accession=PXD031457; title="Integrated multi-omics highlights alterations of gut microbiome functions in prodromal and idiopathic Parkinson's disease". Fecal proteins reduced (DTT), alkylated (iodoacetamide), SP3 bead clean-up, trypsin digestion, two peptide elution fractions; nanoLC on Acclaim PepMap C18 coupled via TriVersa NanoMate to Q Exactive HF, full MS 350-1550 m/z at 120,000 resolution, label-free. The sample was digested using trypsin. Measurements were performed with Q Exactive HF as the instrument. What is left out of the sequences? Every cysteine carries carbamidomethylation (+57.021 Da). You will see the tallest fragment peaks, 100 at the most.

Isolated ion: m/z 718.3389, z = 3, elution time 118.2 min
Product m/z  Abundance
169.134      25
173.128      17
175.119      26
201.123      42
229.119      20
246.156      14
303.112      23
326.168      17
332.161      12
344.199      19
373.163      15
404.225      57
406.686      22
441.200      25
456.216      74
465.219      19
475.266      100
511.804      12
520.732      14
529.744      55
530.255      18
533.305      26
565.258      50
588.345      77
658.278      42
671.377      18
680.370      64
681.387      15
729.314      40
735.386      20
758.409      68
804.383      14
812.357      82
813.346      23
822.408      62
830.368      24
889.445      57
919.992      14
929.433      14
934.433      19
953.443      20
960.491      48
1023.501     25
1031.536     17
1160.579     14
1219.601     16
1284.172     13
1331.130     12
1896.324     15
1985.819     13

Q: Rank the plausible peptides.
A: M[+15.9949]PDLNAASLEAAMSM[+15.9949]IAGTAR - confident

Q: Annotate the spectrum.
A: y1 = 175.12; y2 = 246.16; internal-PDL = 326.17; internal-M[+15.9949]IA = 332.16; y4 = 404.23; y5 = 475.27; y6 = 588.35; b6 = 658.28; y7-CH4SO = 671.38; b7 = 729.31; y7 = 735.39; y8-CH4SO = 758.41; y8 = 822.41; b9 = 929.43; y9 = 953.44; y10-CH4SO = 960.49